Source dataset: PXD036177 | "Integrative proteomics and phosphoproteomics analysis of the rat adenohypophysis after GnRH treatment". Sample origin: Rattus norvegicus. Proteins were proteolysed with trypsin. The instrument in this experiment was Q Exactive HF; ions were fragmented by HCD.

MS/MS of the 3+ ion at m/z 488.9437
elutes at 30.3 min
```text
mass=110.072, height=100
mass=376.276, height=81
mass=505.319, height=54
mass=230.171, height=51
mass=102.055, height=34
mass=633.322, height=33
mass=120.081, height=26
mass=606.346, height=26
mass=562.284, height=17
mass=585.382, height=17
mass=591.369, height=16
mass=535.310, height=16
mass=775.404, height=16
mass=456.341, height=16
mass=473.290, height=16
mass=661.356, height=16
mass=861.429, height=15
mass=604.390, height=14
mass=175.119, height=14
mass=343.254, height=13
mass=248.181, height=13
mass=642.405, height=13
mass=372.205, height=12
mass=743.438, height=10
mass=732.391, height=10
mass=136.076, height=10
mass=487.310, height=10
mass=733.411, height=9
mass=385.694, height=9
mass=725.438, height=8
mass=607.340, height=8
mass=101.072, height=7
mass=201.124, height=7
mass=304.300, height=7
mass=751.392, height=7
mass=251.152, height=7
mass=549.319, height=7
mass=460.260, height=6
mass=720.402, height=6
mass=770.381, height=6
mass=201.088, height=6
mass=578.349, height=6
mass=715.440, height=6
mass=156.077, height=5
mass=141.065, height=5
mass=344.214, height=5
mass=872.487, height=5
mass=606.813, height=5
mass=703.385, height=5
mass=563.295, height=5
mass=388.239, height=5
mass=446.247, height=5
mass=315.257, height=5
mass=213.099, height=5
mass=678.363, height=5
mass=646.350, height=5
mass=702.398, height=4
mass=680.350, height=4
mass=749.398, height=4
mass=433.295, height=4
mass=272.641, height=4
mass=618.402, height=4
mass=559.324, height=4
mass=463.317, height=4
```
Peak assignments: 376.276 y1, 505.319 y2, 230.171 cleaved tag, 102.055 imm E, 562.284 b3, 661.356 b4, 861.429 b6, 604.390 y3, 732.391 b5, 487.310 y2-18, 344.214 b1
What it could be: {"(tmt)-NMSVAEVEK(tmt)": "99%"}
Modified residues: a TMT 6/10/11-plex tag on the N-terminus and a TMT 6/10/11-plex tag on K9
Calculated mass: 1463.8060 Da
Mass error: +2.3 ppm
Intensity explained: 35%
Cleavages seen: 7 of 8